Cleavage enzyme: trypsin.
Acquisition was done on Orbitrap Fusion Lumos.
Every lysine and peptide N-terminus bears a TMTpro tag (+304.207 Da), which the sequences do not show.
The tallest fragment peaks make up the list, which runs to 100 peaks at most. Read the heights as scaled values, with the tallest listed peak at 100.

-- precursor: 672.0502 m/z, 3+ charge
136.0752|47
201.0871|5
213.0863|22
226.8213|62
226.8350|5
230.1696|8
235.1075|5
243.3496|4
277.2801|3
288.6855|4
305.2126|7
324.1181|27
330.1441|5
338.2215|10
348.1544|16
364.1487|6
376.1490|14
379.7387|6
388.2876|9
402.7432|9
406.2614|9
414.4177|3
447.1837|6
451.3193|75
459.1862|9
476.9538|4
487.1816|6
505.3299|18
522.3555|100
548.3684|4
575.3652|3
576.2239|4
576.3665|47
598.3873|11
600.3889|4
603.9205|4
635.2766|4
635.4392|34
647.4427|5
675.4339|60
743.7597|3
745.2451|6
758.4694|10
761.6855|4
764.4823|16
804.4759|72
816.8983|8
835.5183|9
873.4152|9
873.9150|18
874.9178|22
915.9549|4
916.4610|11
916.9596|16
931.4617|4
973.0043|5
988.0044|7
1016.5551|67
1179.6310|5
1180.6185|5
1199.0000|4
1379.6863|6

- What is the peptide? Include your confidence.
  TVAVT[+27.9949]PDYAEIAK
Reliability: high, 90%

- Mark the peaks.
  136.0752  Imm-Y
201.0871  internal AE
213.0863  internal PD
235.1075  internal YA
305.2126  whole tag
364.1487  internal YAE
376.1490  internal PDY
406.2614  b(1)
447.1837  internal PDYA
451.3193  y(1)
505.3299  b(2)
522.3555  y(2)
548.3684  a(3)
576.2239  internal PDYAE
576.3665  b(3)
635.4392  y(3)
647.4427  a(4)
675.4339  b(4)
764.4823  y(4)
804.4759  b(5)
835.5183  y(5)
1016.5551  b(7)
1379.6863  b(10)

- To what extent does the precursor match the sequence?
  With a calculated m/z of 672.0499, the error comes to +0.4 ppm.